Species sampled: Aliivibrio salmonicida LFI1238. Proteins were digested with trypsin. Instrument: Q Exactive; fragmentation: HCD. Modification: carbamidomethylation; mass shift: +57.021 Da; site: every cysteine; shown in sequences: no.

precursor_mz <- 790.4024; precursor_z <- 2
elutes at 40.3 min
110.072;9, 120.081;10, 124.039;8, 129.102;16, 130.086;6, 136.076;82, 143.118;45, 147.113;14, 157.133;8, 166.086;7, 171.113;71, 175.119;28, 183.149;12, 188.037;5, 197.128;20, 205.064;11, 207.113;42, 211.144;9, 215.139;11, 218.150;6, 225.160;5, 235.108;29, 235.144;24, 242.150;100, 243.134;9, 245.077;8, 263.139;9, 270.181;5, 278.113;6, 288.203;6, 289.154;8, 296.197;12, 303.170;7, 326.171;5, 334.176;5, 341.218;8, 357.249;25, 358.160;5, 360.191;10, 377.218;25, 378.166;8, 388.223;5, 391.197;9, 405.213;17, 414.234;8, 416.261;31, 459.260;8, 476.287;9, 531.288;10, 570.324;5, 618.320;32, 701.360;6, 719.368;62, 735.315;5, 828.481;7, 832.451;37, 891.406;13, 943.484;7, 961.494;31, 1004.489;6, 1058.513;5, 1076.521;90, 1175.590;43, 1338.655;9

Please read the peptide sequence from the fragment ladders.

The precursor, m/z 790.4024 with charge state 2+, has neutral mass 1578.790 Da.

y series from the C-terminal end, starting value H2O + H+ (19.018):
y1 175.119: +156.101 = R
y2 288.203: +113.084 = L/I
y3 416.261: +128.058 = Q
y4 531.288: +115.027 = D
y5 618.320: +87.032 = S
y6 719.368: +101.048 = T
y7 832.451: +113.083 = L/I
y8 961.494: +129.043 = E
y9 1076.521: +115.027 = D
y10 1175.590: +99.069 = V
y11 1338.655: +163.065 = Y
From the final y ion to the full peptide (MH+): 241.14 = a mass that would fit L/I + Q

b-ion ladder, read starting at the N-terminus, from a single proton (1.007):
b2 171.113: +170.106 = a mass that would fit A + V, or G + L/I
b3 242.150: +71.037 = A
b4 405.213: +163.063 = Y

From these steps alone: (170.106 Da)AYVDELTSDQLR. L is written for L/I.

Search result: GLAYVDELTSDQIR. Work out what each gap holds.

- GL: calculated 170.106, observed 170.106
Whole peptide: calculated 1578.789 Da, measured 1578.790.

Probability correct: 0.99
Ions assigned: y1 = 175.12, y2 = 288.20, y3 = 416.26, y4 = 531.29, y5 = 618.32, y6 = 719.37, y7 = 832.45, y8 = 961.49, y9 = 1076.52, y10 = 1175.59, y11 = 1338.66, b2 = 171.11, b3 = 242.15, b4 = 405.21, y6-18 = 701.36, y8-18 = 943.48, y9-18 = 1058.51, a2 = 143.12, a4 = 377.22, int(LT-18) = 197.13, int(AY-28) = 207.11, int(LT) = 215.14, int(AY) = 235.11, int(YV-28) = 235.14, int(EL) = 243.13, int(DE) = 245.08, int(YV) = 263.14, int(AYV) = 334.18, int(DEL) = 358.16, int(YVD) = 378.17, immonium Y = 136.08